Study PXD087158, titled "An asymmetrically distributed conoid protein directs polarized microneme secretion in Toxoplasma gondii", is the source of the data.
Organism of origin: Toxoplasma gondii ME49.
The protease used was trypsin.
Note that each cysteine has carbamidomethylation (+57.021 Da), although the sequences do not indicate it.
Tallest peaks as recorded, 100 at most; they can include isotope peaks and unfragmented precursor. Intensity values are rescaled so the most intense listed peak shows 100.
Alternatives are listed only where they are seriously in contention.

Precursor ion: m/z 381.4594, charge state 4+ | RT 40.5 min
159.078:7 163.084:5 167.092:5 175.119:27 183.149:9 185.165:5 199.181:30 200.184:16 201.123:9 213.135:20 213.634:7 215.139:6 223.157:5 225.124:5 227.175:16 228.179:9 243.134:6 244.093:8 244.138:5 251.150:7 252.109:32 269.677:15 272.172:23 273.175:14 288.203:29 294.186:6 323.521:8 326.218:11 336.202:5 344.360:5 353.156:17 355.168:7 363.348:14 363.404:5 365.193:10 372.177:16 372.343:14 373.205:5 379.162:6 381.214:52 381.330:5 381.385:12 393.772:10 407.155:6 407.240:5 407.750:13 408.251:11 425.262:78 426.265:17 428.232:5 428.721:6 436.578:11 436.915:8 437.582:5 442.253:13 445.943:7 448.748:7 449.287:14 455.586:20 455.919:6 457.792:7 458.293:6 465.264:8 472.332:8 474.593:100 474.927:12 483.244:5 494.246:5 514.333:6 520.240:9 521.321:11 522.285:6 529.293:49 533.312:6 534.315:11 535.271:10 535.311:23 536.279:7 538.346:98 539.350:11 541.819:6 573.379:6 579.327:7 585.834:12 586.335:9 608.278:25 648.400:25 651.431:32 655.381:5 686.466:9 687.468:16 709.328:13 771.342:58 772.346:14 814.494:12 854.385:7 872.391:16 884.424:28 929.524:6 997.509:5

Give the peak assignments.
b2: 159.078
y1: 175.119
internal II-CO: 199.181
y3 2+: 213.135
y3 2+ isotope: 213.634
internal HL-CO: 223.157
internal II: 227.175
internal GAD: 244.093
internal HL: 251.150
internal GGH: 252.109
y4 2+: 269.677
y6 3+: 272.172
y2: 288.203
y5 2+: 326.218
b4: 353.156
b8 2+: 355.168
internal GGHL: 365.193
internal GADY: 407.155
y6 2+: 407.750
y6 2+ isotope: 408.251
y3: 425.262
y3 isotope: 426.265
y11 3+: 436.578
y11 3+ isotope: 436.915
y12 3+: 455.586
y12 3+ isotope: 455.919
y7 2+: 465.264
y13 3+: 474.593
y13 3+ isotope: 474.927
y4-NH3: 521.321
y9 2+: 529.293
y4: 538.346
y4 isotope: 539.350
y10 2+: 585.834
y10 2+ isotope: 586.335
y5: 651.431
b8: 709.328
y6: 814.494
b9-H2O: 854.385
b9: 872.391
y7: 929.524

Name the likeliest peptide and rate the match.
TGGHLGADYIIHLR (high)

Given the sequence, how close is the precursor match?
Compared with the calculated m/z (381.4586), the error amounts to +2.2 ppm.

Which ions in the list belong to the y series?
y1, y2, y3, y4, y5, y6, y7, y9, y10, y11, y12 and y13.

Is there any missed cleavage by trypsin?
No.